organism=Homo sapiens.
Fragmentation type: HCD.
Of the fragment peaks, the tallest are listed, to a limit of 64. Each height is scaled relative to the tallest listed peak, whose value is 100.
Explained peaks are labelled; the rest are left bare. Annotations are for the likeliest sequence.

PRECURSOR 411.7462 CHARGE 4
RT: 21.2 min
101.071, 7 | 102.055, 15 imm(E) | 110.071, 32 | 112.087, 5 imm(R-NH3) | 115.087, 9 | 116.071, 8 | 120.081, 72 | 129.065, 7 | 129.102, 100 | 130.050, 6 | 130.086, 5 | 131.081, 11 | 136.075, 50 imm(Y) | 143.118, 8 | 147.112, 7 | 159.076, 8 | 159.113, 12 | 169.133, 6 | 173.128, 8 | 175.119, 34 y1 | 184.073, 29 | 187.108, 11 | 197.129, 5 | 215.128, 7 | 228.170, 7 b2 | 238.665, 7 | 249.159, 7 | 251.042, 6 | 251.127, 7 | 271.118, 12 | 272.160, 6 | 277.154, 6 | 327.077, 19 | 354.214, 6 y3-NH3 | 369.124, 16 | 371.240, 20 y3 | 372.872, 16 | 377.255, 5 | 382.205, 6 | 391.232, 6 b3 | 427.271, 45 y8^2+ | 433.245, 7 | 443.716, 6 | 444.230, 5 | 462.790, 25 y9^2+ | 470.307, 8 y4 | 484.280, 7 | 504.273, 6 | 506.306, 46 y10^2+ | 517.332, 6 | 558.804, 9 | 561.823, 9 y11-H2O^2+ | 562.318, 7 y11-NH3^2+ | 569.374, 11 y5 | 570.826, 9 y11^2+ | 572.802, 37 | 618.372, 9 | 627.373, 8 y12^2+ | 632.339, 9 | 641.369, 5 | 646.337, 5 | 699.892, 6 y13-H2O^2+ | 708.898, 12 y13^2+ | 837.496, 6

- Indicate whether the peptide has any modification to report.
  No, nothing to report.

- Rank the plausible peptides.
  VKYLESAGARVVPVR
Match confidence: firm

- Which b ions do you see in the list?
  b2 and b3.